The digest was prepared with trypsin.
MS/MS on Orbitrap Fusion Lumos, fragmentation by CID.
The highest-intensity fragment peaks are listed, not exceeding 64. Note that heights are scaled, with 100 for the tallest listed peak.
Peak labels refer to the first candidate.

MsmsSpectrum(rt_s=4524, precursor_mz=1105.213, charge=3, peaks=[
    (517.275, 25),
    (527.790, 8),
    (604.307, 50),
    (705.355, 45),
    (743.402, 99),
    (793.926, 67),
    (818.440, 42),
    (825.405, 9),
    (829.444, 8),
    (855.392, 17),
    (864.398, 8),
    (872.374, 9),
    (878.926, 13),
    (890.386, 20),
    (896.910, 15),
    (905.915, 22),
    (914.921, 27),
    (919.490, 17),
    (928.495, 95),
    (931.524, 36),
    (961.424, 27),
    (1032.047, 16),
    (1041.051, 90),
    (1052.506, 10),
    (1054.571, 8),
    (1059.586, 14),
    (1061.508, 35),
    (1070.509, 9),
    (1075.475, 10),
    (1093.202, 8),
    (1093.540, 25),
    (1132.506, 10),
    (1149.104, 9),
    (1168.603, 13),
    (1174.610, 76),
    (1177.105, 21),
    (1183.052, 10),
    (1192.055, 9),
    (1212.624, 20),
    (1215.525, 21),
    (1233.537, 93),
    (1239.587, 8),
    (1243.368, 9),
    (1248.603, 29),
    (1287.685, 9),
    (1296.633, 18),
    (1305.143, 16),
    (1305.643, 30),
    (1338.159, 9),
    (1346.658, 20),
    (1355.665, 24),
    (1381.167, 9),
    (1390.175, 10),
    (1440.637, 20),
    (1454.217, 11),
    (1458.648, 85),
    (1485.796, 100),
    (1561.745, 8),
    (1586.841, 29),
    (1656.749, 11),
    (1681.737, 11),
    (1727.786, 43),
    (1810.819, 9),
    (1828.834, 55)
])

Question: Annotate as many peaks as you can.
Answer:
ion	m/z
y5	517.275
y6 +S	604.307
y7 +T	705.355
y8 +L	818.440
y9 +L	931.524
y10 +Q	1059.586
y11 +N(+0.98)	1174.610
y12 +L	1287.685
y14 +PT	1485.796
y14(2+)	743.402
y15 +T	1586.841
y15(2+)	793.926
y16(2+) +A	829.444
y18(2+) +PT	928.495
y20(2+) +PQ	1041.051
y24(2+)	1177.105
y25(2+) +A	1212.624
b11	890.386
b12 +A	961.424
b14 +GG	1075.475
b16 +GT	1233.537
b18 +PQ	1458.648
b20 +PT	1656.749
b21 +A	1727.786
b22 +T	1828.834
y18-18(2+)	919.490
y20-18(2+)	1032.047
y24-17(2+)	1168.603
b11-18	872.374
b16-18	1215.525
b18-18	1440.637
b22-18	1810.819

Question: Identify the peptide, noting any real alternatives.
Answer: FGAMGGGGPSAAGGGTPQPTATPTLN(+0.98)QLLTSPSSAR
Confidence in the match: near certain, 98%
Could also be: n/a

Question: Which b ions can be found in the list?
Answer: b11, b12, b14, b16, b18, b20, b21 and b22.

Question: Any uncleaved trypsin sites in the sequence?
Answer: No missed cleavages.

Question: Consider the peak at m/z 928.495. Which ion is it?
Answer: The signal at m/z 928.495 is annotated y18(2+): the last 18 residues (PTATPTLNQLLTSPSSAR), charge 2+.